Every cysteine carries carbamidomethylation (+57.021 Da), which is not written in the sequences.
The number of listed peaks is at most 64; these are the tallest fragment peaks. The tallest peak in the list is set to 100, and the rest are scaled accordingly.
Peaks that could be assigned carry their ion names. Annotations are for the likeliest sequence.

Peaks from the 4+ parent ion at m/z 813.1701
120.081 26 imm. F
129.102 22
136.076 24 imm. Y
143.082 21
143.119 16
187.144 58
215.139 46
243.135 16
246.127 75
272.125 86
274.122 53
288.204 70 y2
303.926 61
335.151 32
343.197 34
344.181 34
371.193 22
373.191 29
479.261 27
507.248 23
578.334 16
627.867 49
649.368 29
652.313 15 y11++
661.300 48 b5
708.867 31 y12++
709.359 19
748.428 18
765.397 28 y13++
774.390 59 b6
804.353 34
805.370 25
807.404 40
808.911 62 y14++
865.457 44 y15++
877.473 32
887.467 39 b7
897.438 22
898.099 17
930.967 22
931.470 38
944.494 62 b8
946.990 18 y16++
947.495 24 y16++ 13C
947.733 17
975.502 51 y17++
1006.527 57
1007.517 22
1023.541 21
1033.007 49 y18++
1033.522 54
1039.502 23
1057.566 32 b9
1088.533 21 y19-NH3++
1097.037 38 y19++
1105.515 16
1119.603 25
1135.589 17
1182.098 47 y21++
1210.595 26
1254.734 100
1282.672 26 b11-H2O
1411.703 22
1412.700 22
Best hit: RNDFQLIGIQDGYLSLLQDSGEVREDLR (prob. 0.99)
Monoisotopic mass: 3248.6426 Da | Error: +2.7 ppm | Bonds covered: 14 of 27 | Protein: Eukaryotic translation initiation factor 5A-1 (Eif5a, P63242) | Protein positions: 86-113 | Measured neutral mass: 3248.651 Da

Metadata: The sample was taken from Mus musculus. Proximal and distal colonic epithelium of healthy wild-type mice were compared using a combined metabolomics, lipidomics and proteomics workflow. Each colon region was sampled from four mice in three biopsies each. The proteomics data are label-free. Conditions of this sample: genotype: wild type; health: healthy. Digestion protease: trypsin. Spectra were acquired by HCD fragmentation; the instrument was Q Exactive HF-X.